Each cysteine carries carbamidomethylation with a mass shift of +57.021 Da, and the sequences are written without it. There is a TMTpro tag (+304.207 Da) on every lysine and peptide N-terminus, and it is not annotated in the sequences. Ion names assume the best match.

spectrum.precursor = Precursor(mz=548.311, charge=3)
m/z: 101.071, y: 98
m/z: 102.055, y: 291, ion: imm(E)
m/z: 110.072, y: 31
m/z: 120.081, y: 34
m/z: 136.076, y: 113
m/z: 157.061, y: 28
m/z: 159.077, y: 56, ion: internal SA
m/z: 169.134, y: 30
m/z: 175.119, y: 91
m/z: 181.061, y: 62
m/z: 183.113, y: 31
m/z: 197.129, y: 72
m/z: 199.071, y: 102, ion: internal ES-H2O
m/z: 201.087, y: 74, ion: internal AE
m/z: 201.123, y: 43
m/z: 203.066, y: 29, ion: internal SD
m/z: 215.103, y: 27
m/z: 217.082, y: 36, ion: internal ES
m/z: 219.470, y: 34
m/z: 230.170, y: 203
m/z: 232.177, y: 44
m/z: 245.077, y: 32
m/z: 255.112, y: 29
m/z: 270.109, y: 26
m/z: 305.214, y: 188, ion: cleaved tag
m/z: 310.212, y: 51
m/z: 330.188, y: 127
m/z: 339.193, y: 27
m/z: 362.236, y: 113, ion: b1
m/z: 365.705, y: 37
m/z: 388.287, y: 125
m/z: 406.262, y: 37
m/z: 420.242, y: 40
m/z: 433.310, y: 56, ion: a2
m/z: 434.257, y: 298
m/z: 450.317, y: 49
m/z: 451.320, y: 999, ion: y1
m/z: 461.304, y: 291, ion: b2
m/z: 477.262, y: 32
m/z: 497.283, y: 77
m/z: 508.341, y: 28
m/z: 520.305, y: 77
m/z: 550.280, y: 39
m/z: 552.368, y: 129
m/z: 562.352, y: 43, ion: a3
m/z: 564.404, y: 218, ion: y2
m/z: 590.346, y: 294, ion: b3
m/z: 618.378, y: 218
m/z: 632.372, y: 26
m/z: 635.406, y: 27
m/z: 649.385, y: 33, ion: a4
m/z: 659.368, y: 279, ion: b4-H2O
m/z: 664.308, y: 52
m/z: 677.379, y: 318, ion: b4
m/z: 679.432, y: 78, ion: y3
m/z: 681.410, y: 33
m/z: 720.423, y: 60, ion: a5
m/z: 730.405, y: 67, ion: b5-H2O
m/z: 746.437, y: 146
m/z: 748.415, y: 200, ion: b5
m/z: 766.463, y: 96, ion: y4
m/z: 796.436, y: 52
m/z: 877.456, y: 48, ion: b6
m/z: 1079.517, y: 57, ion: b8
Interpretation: GVESAESDLK
How sure: secure
Modifications: only the fixed ones; Molecular formula: C58[13C]14H121N13[15N]4O25; Share of listed intensity explained: 59%; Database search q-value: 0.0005; Measured neutral mass: 1641.911 Da; Order not fixed by the main ion series: none

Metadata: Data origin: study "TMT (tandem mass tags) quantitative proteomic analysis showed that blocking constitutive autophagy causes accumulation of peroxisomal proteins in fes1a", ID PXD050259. The biological source of the sample is Arabidopsis thaliana. Experimental condition: material: seedlings; medium: MS solid medium. Proteins were proteolysed with trypsin. Measured on Q Exactive HF (HCD).